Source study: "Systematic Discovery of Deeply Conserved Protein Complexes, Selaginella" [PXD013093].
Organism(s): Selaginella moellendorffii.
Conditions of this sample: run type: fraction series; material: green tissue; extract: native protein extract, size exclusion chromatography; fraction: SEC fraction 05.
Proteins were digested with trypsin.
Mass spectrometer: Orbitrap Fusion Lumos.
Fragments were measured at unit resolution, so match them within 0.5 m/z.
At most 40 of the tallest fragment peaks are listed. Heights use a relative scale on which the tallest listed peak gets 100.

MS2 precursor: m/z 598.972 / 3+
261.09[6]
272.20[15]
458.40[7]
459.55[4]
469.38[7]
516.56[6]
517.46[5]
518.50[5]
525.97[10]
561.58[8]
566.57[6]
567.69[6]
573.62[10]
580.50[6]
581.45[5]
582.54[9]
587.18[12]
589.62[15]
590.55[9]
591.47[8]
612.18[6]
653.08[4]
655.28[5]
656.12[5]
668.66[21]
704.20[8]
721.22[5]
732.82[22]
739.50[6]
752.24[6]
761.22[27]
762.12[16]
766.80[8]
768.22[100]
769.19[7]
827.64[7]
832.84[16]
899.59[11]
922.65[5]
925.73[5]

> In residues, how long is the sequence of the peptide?
It has 17 residues.

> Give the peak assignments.
y4	469.38
y9^2	525.97
y10^2	561.58
y11^2	612.18
y12^2	668.66
y13^2	704.20
y14^2	732.82
y15^2	768.22
y16^2	832.84
b2	261.09
b6	573.62
b10	899.59
y5-NH3	580.50

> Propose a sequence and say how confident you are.
MEAGALTAPGWIQNAHK
ID confidence: 0.99

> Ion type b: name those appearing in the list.
b2, b6 and b10.

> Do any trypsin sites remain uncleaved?
No.

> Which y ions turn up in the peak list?
y4, y9, y10, y11, y12, y13, y14, y15 and y16.

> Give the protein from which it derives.
Cupin type-1 domain-containing protein (SELMODRAFT_159799, D8SZZ4), residues 276 to 292.